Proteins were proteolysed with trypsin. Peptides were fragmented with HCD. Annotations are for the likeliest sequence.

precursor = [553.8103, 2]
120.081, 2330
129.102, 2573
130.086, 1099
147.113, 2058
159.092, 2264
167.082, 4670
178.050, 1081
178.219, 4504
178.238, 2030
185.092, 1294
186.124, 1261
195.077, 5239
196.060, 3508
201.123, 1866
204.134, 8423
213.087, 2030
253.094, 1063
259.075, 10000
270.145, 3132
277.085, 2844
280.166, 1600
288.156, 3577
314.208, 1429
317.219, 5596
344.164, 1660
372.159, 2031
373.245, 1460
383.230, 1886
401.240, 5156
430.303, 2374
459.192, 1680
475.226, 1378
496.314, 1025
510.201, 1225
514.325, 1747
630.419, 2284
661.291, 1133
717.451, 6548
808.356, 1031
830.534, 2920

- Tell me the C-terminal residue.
  Lysine [K].

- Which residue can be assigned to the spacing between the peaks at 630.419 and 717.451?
  Spacing 87.032 -> serine (S), residue mass 87.032.

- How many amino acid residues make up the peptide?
  10 residues long.

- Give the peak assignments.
  147.113 (y1 +K); 204.134 (y2 +G); 317.219 (y3 +I); 430.303 (y4 +L); 630.419 (y6 +SL); 717.451 (y7 +S); 830.534 (y8 +I); 277.085 (b2 +EM[Oxidation]); 129.102 (y1-H2O); 130.086 (y1-NH3); 186.124 (y2-H2O); 213.087 (b2-CH4SO); 259.075 (b2-H2O); 372.159 (b3-H2O); 459.192 (b4-H2O); 201.123 (int(IS)); 270.145 (int(ISS-H2O)); 288.156 (int(ISS)); 314.208 (int(SLL)); 401.240 (int(ISSL))

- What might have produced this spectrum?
  1. EM[Oxidation]ISSLLIGK (0.99)

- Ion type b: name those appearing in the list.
  b2.

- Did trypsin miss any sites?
  No site was missed.

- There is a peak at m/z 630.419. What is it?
  At m/z 630.419 the ion is y6, which denotes the last 6 residues (SLLIGK), charge 1+.